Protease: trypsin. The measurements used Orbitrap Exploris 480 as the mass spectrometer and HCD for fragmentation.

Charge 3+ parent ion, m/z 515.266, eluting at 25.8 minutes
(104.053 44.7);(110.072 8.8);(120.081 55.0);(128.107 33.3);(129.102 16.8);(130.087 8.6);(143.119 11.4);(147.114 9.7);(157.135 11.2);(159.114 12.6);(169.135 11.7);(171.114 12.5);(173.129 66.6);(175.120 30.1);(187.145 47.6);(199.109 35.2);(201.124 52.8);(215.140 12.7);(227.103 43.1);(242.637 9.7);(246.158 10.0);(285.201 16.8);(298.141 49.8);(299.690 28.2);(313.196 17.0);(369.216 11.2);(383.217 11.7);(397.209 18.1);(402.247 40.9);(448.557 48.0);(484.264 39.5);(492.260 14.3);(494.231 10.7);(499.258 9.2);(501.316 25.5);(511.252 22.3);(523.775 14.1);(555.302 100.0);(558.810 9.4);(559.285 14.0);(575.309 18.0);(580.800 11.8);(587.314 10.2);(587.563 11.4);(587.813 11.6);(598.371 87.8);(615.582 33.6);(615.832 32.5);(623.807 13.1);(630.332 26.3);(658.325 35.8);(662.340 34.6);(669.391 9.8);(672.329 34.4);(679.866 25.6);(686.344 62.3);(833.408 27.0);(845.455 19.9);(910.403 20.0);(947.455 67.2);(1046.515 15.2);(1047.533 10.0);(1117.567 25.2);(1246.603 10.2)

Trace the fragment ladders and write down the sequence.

The uncharged mass of the precursor at m/z 515.266 (3+) is 1542.776 Da.

The y-ion series, read from the C-terminus, with a start of 19.018 (water plus a proton):
y1 175.120: +156.102 = R
y2 246.158: +71.038 = A
y3 383.217: +137.059 = H
y4 484.264: +101.047 = T
y5 555.302: +71.038 = A
y6 686.344: +131.042 = M
y7 833.408: +147.064 = F
y8 947.455: +114.047 = N
y10 1117.567: +170.112 = a mass that would fit A + V, or G + L/I
y11 1246.603: +129.036 = E
The last y ion falls 297.18 short of MH+, which corresponds to unidentified residues

Result: {297.18}E{170.112}NFMATHAR, incomplete where a mass is shown.

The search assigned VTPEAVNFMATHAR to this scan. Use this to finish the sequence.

The gap of 297.18 is VTP, calculated 297.169.
The gap of 170.112 is AV, calculated 170.106.
Whole peptide: calculated 1542.761 Da, measured 1542.776.

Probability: 0.99
Annotated peaks:
- y1+, 175.120
- y2+, 246.158
- y3+, 383.217
- y4+, 484.264
- y4++, 242.637
- y5+, 555.302
- y6+, 686.344
- y7+, 833.408
- y8+, 947.455
- y10+, 1117.567
- y10++, 559.285
- y11+, 1246.603
- y11++, 623.807
- y12++, 672.329
- y12+++, 448.557
- b2+, 201.124
- a2+, 173.129
- AV-CO internal, 143.119
- AV internal, 171.114
- TP internal, 199.109
- PE internal, 227.103
- PEA internal, 298.141
- PEAV internal, 397.209
- PEAVN internal, 511.252
- PEAVNF internal, 658.325
- Imm-M, 104.053
- Imm-H, 110.072
- Imm-F, 120.081